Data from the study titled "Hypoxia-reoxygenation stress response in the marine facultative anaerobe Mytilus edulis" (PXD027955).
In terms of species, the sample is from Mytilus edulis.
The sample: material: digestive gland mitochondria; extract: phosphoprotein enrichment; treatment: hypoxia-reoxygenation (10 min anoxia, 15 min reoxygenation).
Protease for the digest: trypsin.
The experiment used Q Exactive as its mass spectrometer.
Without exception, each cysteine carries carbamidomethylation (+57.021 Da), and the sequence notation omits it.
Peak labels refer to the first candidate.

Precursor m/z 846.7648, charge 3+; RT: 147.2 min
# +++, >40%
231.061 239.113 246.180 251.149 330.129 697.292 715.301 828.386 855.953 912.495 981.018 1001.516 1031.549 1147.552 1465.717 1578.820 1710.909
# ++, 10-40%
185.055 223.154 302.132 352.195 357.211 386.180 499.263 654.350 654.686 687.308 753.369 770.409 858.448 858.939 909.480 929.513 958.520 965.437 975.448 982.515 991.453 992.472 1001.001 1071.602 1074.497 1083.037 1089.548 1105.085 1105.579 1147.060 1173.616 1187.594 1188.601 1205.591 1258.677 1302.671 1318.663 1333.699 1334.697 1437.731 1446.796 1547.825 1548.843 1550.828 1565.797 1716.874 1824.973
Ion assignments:
246.180  y2
753.369  y6
1333.699  y11
1446.796  y12
1547.825  y13
1710.909  y14
855.953  y14^2
912.495  y15^2
981.018  y16^2
1031.549  y17^2
1105.085  y18^2
231.061  b2
330.129  b3
715.301  b6
828.386  b7
991.453  b8
1205.591  b10
1318.663  b11
1001.001  b17^2
1147.060  b19^2
357.211  y3-H2O
697.292  b6-H2O
1074.497  b9-H2O
302.132  a3
687.308  a6
223.154  int(HL-CO)
239.113  int(TH)
251.149  int(HL)
352.195  int(THL)
386.180  int(FTH)
499.263  int(FTHL)
1105.579  y18^2 iso1
1147.552  b19^2 iso1
1334.697  y11 iso1
Likeliest peptide: DDVFTHLYTLIVRPDNTYEVK [confident, 99%]
PTMs: none; Calculated mass: 2537.2802 Da; Error: -3.0 ppm; Intensity explained: 62%; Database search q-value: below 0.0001; Order not fixed by the main ion series: V12-D15, N16-T17, Y18-E19, V20-K21